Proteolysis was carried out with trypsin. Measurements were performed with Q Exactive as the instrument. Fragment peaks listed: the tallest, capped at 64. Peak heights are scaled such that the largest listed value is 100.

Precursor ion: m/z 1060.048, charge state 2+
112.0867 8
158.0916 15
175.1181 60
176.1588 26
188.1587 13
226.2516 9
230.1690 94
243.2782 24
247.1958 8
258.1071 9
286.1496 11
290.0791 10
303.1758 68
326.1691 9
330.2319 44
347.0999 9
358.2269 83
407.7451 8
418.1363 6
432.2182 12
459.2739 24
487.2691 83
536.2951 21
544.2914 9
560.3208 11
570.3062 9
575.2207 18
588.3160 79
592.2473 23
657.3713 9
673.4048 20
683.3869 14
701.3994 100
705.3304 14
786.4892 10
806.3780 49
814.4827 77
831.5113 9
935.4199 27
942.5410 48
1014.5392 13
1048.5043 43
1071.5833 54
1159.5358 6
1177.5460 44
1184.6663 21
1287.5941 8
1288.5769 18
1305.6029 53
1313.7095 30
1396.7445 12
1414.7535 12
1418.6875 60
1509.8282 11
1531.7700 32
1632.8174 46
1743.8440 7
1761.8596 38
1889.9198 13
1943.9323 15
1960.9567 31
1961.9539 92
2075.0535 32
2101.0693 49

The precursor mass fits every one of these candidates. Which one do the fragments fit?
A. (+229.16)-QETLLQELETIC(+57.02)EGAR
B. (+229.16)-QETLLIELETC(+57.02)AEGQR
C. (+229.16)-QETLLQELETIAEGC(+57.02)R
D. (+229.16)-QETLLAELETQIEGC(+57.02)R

Choice A, (+229.16)-QETLLQELETIC(+57.02)EGAR. Counting the matched b and y ions gives 24 for A, 12 for B, 22 for C and 11 for D.

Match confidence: 99%
Peak assignments: 701.40 [b4]; 230.17 [cleaved tag]; 358.23 [b1]; 487.27 [b2]; 588.32 [b3]; 814.48 [b5]; 303.18 [y3]; 1418.69 [y12]; 175.12 [y1]; 1071.58 [b7]; 1305.60 [y11]; 806.38 [y7]; 942.54 [b6]; 1632.82 [y14]; 330.23 [a1]; 1177.55 [y10]; 1048.50 [y9]; 1761.86 [y15]; 1531.77 [y13]; 1313.71 [b9]; 935.42 [y8]; 459.27 [a2]; 592.25 [y5]; 1184.67 [b8]; 673.40 [a4]; 575.22 [y5-NH3]; 1288.58 [y11-NH3]; 158.09 [y1-NH3]; 683.39 [b4-H2O]; 705.33 [y6]; 432.22 [y4]; 1414.75 [b10]; 1396.74 [b10-H2O]; 560.32 [a3]; 1509.83 [b11-H2O]; 286.15 [y3-NH3]; 786.49 [a5]; 290.08 [C(+57.02)E internal]; 347.10 [C(+57.02)EG internal]; 258.11 [QE internal]; 570.31 [b3-H2O]; 112.09 [imm. R-NH3]; 1287.59 [y11-H2O]; 1743.84 [y15-H2O]; 418.14 [C(+57.02)EGA internal]; 1159.54 [y10-H2O]